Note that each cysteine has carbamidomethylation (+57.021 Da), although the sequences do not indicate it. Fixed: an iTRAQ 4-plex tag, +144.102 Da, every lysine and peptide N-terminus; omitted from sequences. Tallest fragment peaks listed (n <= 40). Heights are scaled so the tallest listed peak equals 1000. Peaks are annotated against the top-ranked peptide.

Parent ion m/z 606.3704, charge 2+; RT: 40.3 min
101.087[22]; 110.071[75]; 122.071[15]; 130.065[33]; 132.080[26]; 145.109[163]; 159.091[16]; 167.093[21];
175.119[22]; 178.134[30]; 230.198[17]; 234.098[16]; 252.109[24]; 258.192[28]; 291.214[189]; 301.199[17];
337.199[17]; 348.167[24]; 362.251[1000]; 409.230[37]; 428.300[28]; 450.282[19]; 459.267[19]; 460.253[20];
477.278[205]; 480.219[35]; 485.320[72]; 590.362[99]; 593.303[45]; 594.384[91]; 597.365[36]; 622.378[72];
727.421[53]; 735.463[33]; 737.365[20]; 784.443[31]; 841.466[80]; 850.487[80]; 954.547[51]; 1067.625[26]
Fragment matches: y_1 +K (291.214) | y_2 +A (362.251) | y_3 +D (477.278) | y_4 +L (590.362) | y_5 +H (727.421) | y_6 +G (784.443) | y_7 +G (841.466) | y_8 +L (954.547) | b_1 +I (258.192) | b_3 +LG (428.300) | b_4 +G (485.320) | b_5 +H (622.378) | b_6 +L (735.463) | b_7 +D (850.487) | y_3-18 (459.267) | y_3-17 (460.253) | a_1 (230.198) | a_5 (594.384) | precursor-18^2 (597.365) | int GGH (252.109) | imm H (110.071) | intact tag (145.109)
Proposed peptide: ILGGHLDAK, confident, 99%
Modifications: only the fixed ones
Chemical formula: C49[13C]6H94N14[15N]2O14
Calculated monoisotopic mass: 1210.7277 Da
Precursor error: -1.2 ppm
Cleavages seen: 8 of 8
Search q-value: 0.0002
Observed mass: 1210.726 Da
Order not shown by the fragments: none

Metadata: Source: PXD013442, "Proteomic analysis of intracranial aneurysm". Origin (species): Homo sapiens. The study examines the proteomic basis of intracranial aneurysm formation, rupture and subsequent cerebral vasospasm. Pooled brain vessel tissue and serum from three patient subgroups with intracranial aneurysm and a control group without cerebrovascular disorder were compared by iTRAQ labelling, with each run holding all four groups. Sample conditions: material: brain vessel tissue; groups in itraq mix: control and three intracranial aneurysm subgroups (pooled). The sample was digested using trypsin. Instrument used: LTQ Orbitrap. Fragmentation used: HCD.